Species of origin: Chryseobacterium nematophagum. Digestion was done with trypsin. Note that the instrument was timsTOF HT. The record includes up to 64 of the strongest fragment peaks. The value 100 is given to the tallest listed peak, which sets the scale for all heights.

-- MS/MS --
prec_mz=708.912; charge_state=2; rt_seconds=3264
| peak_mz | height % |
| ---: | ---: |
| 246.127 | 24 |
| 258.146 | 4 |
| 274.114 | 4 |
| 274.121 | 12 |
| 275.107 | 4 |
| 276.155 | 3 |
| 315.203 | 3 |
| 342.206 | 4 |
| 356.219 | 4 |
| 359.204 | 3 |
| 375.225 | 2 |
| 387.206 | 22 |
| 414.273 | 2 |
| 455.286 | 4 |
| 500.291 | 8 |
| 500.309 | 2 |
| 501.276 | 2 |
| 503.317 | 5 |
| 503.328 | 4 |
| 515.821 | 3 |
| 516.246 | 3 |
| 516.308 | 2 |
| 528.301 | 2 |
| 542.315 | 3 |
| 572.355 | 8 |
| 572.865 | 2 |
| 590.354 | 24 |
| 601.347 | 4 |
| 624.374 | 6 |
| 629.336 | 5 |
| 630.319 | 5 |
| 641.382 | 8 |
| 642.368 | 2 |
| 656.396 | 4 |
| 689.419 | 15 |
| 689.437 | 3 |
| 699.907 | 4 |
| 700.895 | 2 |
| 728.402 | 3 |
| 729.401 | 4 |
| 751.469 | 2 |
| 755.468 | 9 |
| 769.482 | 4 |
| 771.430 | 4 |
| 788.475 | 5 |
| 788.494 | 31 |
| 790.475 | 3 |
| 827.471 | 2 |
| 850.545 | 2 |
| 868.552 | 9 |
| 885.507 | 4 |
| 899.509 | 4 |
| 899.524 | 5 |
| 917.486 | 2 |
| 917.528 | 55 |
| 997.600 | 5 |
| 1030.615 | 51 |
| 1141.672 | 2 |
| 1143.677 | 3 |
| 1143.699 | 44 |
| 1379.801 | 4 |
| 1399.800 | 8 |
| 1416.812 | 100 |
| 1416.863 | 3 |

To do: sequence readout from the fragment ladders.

Precursor m/z = 708.912, charge = 2+, neutral mass = 1415.809 Da.

y ions read from the C-terminal end; the starting point is water plus a proton (19.018):
y2 276.155: +257.137 = possibly E + K, or R + T
y3 375.225: +99.070 = V
y4 503.317: +128.092 = K
y5 590.354: +87.037 = S
y6 689.419: +99.065 = V
y7 788.494: +99.075 = V
y8 917.528: +129.034 = E
y9 1030.615: +113.087 = L/I
y10 1143.699: +113.084 = L/I
End of the y ladder to MH+: 273.12 = possibly C(+57.02) + L/I, or S + W

The b ladder begins at 1.007 (a proton) and is read from the N-terminus:
b2 274.121: +273.114 = possibly C(+57.02) + L/I, or S + W
b3 387.206: +113.085 = L/I
b4 500.291: +113.085 = L/I
b5 629.336: +129.045 = E
b6 728.402: +99.066 = V
b7 827.471: +99.069 = V
b(n) 1141.672: +314.201 = an unresolved gap
MH+ - H2O - last b ion: 257.13 = possibly A + W, or E + K, or R + T

From these steps alone: <gap 273.114>LLEVVSKV<gap 257.137>. L stands for leucine or isoleucine, which have the same mass.

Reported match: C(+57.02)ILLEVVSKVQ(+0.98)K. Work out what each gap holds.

273.114: C(+57.02)I, 273.115 by calculation
257.137: Q(+0.98)K, 257.138 by calculation
Total: 1415.806 Da calculated, 1415.809 Da from the precursor.

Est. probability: 98%
Fragment assignments:
m/z 276.16: y2
m/z 375.23: y3
m/z 503.32: y4
m/z 590.35: y5
m/z 689.42: y6
m/z 788.49: y7
m/z 917.53: y8
m/z 1030.62: y9
m/z 1143.70: y10
m/z 572.36: y10++
m/z 274.12: b2
m/z 387.21: b3
m/z 500.29: b4
m/z 629.34: b5
m/z 728.40: b6
m/z 827.47: b7
m/z 1141.67: b10
m/z 258.15: y2-H2O
m/z 899.52: y8-H2O
m/z 246.13: a2
m/z 699.91: parent-H2O++
m/z 1416.81: parent
m/z 315.20: int VSK
m/z 356.22: int LLE
m/z 414.27: int VVSK
m/z 455.29: int LLEV